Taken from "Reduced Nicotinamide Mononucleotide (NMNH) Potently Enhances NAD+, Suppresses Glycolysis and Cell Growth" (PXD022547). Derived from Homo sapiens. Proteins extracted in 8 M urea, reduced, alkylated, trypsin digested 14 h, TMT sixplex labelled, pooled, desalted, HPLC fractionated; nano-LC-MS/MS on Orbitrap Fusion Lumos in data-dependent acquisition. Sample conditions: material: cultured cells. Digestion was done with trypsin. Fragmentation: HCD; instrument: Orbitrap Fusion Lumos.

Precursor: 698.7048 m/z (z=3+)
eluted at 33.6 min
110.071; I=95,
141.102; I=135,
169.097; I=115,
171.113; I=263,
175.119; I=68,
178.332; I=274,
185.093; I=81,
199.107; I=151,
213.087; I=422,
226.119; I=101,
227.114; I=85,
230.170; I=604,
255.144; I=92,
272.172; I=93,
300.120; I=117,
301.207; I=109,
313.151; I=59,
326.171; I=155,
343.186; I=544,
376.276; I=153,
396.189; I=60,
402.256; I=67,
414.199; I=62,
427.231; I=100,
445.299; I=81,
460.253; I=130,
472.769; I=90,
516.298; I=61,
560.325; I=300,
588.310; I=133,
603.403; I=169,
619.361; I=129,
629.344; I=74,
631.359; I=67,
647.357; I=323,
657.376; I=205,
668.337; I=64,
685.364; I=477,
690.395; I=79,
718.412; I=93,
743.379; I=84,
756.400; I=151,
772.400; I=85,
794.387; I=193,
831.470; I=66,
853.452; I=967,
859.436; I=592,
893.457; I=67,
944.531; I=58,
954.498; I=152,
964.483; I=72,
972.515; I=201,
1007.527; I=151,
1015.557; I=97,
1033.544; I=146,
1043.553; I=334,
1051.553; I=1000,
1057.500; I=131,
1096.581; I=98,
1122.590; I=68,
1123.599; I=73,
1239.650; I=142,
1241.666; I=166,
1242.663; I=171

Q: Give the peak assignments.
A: 175.119 [y1 +R], 272.172 [y2 +P], 460.253 [y4 +ST], 588.310 [y5 +Q], 685.364 [y6 +P], 343.186 [y6++], 756.400 [y7 +A], 853.452 [y8 +P], 427.231 [y8++], 954.498 [y9 +T], 1051.553 [y10 +P], 1122.590 [y11 +A], 560.325 [b3 +SDK[TMT6plex]], 647.357 [b4 +S], 859.436 [b6 +PD], 972.515 [b7 +L], 1043.553 [b8 +A], 1241.666 [b10 +PT], 255.144 [y2-NH3], 668.337 [y6-NH3], 1033.544 [y10-H2O], 629.344 [b4-H2O], 619.361 [a4], 944.531 [a7], 1015.557 [a8], 141.102 [int(AP-CO)], 169.097 [int(AP)], 171.113 [int(PT-CO)], 185.093 [int(SP)], 199.107 [int(PT)], 213.087 [int(PD)], 226.119 [int(PQ)], 300.120 [int(SPD)], 313.151 [int(PQS)], 326.171 [int(PDL)], 414.199 [int(PQST)], 445.299 [int(K[TMT6plex]S)], 657.376 [int(DK[TMT6plex]SP)], 230.170 [cleaved tag], 1123.599 [y11 iso1], 1242.663 [b10 iso1]

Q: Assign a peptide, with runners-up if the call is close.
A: {"SDK[TMT6plex]SPDLAPTPAPQSTPR": "very strong, 99%"}

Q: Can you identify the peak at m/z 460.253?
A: m/z 460.253 corresponds to y4, i.e. the last 4 residues (STPR), charge 1+.